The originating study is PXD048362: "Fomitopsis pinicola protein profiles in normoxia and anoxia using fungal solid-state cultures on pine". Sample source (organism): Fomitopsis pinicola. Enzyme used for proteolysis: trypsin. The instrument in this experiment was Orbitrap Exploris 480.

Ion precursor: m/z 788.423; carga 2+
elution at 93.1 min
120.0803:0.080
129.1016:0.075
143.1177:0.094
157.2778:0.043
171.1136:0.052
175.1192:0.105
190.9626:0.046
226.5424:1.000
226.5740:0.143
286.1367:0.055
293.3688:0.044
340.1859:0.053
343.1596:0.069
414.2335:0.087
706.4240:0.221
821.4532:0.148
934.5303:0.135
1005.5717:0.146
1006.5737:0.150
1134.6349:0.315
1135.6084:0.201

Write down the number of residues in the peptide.
Its length is 15 residues.

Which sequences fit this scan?
1. GLDGVEALDGTIFLR - near certain

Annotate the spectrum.
175.1192 (y1); 706.4240 (y6); 821.4532 (y7); 934.5303 (y8); 1005.5717 (y9); 1134.6349 (y10); 171.1136 (b2); 286.1367 (b3); 343.1596 (b4); 143.1177 (a2); 120.0803 (Imm-F); 1006.5737 (y9 iso1)

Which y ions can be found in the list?
y1, y6, y7, y8, y9 and y10.

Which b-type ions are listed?
b2, b3 and b4.

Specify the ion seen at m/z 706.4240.
m/z 706.4240 is identified as y6, representing the last 6 residues (GTIFLR), charge 1+.

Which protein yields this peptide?
Uncharacterized protein (FOMPIDRAFT_1032847, S8DWK6, Fomitopsis schrenkii), residues 435 to 449.